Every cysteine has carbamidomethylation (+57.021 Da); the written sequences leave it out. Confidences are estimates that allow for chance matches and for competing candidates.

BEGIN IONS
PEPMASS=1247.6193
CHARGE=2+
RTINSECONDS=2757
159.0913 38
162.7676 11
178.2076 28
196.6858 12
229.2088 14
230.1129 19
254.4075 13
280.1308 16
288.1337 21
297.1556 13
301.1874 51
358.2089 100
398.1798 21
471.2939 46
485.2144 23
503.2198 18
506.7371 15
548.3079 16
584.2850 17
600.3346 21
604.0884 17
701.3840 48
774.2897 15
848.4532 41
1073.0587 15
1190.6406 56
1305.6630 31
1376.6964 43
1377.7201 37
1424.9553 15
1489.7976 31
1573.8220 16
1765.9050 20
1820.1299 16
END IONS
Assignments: 301.1874 is y3 +PGK | 358.2089 is y4 +G | 471.2939 is y5 +I | 600.3346 is y6 +E | 701.3840 is y7 +T | 848.4532 is y8 +F | 1190.6406 is y12 | 1305.6630 is y13 +D | 1376.6964 is y14 +A | 1489.7976 is y15 +I | 288.1337 is b2 +WT | 503.2198 is b4 +QS | 398.1798 is b3-H2O | 485.2144 is b4-H2O | 584.2850 is b5-H2O | 230.1129 is internal-TQ | 159.0913 is immonium W
Suggested sequence: WTQSVQQM[+15.9949]IADGATLFTEIGPGK, secure, 99%
Molecular formula: C110H172N28O36S
Calculated monoisotopic mass: 2493.2210 Da
Bonds covered: 12 of 22
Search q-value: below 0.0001
Protein: Malonyl CoA-acyl carrier protein transacylase (Fjoh_1730, A5FJ54)
Location: 250-272
Organism: Flavobacterium johnsoniae
Neutral mass: 2493.224 Da

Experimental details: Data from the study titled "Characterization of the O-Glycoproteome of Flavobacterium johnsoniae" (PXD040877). Biological source: Flavobacterium johnsoniae UW101. Recorded for this sample: strain: UW101; extract: SDS-PAGE gel bands, trypsin digest. Protease for the digest: trypsin. The peptides were measured on Orbitrap Fusion Lumos.